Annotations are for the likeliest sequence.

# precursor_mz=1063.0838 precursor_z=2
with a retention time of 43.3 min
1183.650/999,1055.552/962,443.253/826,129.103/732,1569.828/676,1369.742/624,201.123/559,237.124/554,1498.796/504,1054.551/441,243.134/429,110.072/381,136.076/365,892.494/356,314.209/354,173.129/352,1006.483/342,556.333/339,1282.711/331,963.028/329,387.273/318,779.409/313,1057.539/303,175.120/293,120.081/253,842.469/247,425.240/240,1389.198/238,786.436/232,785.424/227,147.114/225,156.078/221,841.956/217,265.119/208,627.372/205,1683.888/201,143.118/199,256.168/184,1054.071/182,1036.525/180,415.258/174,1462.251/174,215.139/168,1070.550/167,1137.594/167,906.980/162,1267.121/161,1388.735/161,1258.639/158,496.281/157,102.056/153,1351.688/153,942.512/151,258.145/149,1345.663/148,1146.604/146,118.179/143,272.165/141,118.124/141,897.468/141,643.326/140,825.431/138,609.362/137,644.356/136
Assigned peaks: E immonium 102.056; Y immonium 136.076; a2 173.129; y1 175.120; b2 201.123; int(LE-28) 215.139; int(LE) 243.134; b3 314.209; y3 387.273; a4 415.258; b4-18 425.240; b4 443.253; b5 556.333; b6-18 609.362; b6 627.372; y6 779.409; y13^2 785.424; b8-18 825.431; y14^2 841.956; y7 892.494; y15-18^2 897.468; b9 942.512; y16^2 963.028; p-18^2 1054.071; p-17^2 1054.551; y8 1055.552; y9 1183.650; y10 1282.711; y11 1369.742; y12 1498.796; y13 1569.828
Best candidate: SILEIAESVKYINYDVIR (confidence 50%) / SLLEIAESVKYINYDVIR (confidence 50%)
Mass alone cannot separate the I and L versions.
Measured neutral mass: 2124.153 Da

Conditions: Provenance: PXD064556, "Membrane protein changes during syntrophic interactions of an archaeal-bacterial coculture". The study covers Nitratidesulfovibrio vulgaris str. Hildenborough and Methanococcus maripaludis S2. Recorded for this sample: treatment: monoculture; material: whole cells; medium: CCMA medium, anaerobic, 37 °C; time: stationary phase. Digestion was done with trypsin. Fragmentation was carried out by HCD, with Orbitrap Exploris 480 as the instrument.